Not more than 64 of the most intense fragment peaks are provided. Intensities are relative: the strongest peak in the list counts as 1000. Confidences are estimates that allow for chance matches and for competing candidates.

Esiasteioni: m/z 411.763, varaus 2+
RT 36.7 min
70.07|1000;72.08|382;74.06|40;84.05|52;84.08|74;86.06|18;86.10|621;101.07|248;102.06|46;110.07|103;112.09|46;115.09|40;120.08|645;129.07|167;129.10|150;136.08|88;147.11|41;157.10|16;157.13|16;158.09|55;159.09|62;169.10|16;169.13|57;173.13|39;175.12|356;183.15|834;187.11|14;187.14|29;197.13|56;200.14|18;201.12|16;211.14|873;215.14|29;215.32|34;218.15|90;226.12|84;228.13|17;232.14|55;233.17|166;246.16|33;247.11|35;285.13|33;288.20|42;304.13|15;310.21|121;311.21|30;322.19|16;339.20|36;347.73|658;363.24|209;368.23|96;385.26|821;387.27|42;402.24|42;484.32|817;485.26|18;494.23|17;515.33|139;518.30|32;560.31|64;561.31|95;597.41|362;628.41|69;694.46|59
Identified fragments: 70.07 immonium P; 72.08 immonium V; 86.10 immonium L/I; 101.07 a(2); 112.09 immonium R-NH3; 129.07 b(2); 158.09 y(1)-NH3; 169.10 int(AP); 169.13 int(VP-CO); 175.12 y(1); 183.15 int(PL-CO); 197.13 int(VP); 211.14 int(PL); 226.12 b(3); 288.20 y(2); 310.21 int(PLV); 311.21 a(4); 339.20 b(4); 347.73 y(6)++; 368.23 y(3)-NH3; 385.26 y(3); 484.32 y(4); 597.41 y(5); 694.46 y(6)
Possible identities: {"GAPLVPLR": 0.99}
Modifications: none
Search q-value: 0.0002
Species: Frankia alni
Residues the ladder does not order: G1-A2

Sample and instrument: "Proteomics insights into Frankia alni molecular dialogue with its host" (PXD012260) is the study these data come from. The sample comes from Frankia alni ACN14a. The sample: strain: ACN14a. Digestion of the proteins employed trypsin. Spectra from Q Exactive.